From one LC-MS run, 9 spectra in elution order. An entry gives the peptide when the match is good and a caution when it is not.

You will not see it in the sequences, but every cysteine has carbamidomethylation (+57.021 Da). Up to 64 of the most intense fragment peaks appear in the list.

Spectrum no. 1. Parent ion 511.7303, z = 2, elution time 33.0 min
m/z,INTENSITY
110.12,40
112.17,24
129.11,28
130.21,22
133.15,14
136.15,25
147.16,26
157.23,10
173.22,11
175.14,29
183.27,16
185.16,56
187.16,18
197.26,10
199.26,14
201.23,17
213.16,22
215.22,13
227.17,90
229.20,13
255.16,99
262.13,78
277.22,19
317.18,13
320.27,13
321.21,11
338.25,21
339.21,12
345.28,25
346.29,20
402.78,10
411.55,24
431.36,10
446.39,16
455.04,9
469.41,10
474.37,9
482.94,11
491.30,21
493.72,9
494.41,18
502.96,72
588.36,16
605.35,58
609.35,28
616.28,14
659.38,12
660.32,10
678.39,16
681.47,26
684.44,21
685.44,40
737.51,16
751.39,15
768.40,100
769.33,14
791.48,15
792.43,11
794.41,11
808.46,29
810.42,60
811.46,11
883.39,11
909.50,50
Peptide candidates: not identified

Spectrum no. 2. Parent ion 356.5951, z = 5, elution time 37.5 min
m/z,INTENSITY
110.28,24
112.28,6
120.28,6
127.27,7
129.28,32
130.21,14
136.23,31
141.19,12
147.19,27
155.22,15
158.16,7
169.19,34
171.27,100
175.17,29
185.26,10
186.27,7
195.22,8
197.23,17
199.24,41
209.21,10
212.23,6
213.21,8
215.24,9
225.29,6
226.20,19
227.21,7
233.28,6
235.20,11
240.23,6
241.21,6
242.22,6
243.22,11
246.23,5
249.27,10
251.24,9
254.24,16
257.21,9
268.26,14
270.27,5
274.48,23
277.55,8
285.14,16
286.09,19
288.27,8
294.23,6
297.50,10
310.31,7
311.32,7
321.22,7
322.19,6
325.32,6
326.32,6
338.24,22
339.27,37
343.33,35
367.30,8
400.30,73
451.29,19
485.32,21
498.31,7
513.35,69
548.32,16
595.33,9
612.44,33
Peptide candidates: no peptide assigned

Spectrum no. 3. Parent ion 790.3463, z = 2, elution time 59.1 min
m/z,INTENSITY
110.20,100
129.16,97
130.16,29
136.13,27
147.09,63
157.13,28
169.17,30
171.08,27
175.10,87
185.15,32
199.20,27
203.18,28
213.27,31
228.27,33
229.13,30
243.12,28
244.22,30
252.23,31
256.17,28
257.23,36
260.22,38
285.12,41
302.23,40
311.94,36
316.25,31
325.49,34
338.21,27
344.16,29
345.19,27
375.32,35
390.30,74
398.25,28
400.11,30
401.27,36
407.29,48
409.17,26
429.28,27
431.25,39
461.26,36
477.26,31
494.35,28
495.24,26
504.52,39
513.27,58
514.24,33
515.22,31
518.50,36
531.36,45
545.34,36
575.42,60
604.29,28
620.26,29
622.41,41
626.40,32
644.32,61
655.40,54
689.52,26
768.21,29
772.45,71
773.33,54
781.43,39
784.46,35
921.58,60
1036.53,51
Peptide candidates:
- SDVELDHEYWMR | 0.98
Calculated mass: 1578.6773 Da
Assigned peaks:
mz,ion
655.40,y4
784.46,y5
921.58,y6
461.26,y6++
1036.53,y7
575.42,y8++
689.52,y10++
203.18,b2
302.23,b3
431.25,b4
157.13,y1-H2O
185.15,b2-H2O
175.10,y1 or a2
781.43,precursor-H2O++
110.20,imm(H)
136.13,imm(Y)

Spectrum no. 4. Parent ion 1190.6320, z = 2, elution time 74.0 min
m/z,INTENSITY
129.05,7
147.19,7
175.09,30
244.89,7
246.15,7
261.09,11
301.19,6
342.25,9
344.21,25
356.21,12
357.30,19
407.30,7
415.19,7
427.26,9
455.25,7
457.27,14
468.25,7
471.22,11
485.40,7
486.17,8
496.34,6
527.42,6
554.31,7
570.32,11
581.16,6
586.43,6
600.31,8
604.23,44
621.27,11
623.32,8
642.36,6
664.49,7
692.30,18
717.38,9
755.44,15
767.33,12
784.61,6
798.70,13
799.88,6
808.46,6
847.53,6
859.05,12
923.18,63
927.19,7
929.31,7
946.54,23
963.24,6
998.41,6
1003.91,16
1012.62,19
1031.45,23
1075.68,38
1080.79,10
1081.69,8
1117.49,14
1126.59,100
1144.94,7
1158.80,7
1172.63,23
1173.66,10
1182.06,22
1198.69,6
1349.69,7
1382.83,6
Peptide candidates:
- FLCDRPLEIRPVEFHNPLK | 0.90
Calculated mass: 2379.2522 Da
Assigned peaks:
mz,ion
147.19,y1
357.30,y3
471.22,y4
755.44,y6
1349.69,y11
923.18,y15++
261.09,b2
692.30,b5
1031.45,b8
1012.62,b16++
129.05,y1-H2O
1126.59,b9-H2O
1117.49,b18++ or y18++

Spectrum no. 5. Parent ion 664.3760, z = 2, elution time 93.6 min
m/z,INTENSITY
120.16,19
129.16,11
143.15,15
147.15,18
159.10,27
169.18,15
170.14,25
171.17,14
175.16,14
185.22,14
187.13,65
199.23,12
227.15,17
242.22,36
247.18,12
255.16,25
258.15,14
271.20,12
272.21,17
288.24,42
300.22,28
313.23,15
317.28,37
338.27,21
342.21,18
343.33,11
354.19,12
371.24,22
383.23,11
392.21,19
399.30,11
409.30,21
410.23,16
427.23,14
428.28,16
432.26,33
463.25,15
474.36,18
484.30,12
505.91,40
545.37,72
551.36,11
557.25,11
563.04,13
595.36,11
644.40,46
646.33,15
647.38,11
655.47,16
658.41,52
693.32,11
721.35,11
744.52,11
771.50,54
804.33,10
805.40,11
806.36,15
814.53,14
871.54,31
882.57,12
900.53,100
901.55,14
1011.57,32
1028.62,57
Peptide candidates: unknown

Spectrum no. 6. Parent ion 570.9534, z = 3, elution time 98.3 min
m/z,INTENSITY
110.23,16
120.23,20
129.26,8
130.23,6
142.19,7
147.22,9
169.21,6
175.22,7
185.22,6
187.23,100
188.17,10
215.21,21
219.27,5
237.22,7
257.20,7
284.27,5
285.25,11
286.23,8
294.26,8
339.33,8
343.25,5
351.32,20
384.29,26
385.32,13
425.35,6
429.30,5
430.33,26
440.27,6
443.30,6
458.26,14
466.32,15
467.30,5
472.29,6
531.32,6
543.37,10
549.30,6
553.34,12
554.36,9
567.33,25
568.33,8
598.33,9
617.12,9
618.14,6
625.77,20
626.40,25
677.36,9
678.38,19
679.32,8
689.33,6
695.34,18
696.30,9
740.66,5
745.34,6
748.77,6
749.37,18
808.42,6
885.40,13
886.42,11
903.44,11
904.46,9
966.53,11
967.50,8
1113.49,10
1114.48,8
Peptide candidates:
- FAHQNASFPPRPEGR | 0.90
Calculated mass: 1709.8386 Da
Assigned peaks:
mz,ion
175.22,y1
458.26,y4
808.42,y7
1113.49,y10
678.38,y12++
219.27,b2
598.33,b5
903.44,b8
549.30,b10++
740.66,b13++
215.21,y2-NH3
343.25,y3-H2O
440.27,y4-H2O
466.32,b4-H2O
885.40,b8-H2O
443.30,b8-H2O++
110.23,imm(H)
120.23,imm(F)
1114.48,y10 13C

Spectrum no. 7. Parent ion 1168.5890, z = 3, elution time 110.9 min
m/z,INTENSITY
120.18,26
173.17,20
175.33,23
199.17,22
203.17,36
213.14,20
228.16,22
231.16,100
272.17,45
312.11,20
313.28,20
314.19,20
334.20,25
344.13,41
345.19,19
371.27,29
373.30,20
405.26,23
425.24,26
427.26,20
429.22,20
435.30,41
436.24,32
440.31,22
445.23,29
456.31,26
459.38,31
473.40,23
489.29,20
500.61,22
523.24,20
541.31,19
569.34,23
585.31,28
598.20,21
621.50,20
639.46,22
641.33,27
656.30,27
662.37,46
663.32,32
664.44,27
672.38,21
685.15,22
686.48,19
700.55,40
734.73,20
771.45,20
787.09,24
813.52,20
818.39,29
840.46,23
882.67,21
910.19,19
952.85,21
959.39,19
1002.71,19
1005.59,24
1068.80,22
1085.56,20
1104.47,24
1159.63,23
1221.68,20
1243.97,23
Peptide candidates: unassigned

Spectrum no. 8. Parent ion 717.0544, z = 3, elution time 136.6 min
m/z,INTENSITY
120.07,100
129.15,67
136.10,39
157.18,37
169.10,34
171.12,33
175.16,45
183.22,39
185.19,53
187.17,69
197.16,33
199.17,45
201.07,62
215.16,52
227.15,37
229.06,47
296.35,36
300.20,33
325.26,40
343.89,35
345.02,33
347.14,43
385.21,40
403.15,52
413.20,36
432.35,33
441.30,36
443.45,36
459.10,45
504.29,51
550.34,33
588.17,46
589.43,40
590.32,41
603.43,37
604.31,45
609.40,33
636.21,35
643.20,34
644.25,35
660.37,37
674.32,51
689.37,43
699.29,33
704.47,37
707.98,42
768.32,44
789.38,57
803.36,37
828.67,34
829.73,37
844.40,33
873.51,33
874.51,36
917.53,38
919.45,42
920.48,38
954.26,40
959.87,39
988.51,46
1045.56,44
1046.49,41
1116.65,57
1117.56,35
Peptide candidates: unassigned

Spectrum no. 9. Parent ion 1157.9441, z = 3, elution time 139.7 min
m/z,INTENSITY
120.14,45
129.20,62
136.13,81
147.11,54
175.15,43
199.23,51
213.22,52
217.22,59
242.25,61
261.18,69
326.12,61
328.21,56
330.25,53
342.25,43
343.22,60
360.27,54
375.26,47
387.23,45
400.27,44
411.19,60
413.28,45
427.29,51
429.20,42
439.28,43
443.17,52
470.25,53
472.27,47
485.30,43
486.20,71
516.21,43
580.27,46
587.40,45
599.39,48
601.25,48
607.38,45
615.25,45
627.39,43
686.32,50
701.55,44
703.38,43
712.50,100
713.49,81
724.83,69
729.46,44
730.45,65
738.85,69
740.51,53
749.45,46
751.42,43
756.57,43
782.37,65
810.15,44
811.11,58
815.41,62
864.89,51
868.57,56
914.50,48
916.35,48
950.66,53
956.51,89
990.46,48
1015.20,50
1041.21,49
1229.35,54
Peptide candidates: no confident match

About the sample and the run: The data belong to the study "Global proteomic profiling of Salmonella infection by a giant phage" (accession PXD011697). Organism(s): Salmonella phage SPN3US. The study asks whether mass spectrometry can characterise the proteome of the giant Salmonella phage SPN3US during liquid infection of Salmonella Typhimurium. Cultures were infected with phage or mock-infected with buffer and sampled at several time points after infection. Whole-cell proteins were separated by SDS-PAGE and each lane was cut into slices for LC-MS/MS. Proteins were cut into peptides with trypsin. Data acquired on Orbitrap Fusion Lumos. Fragments were measured at unit resolution, so match them within 0.5 m/z.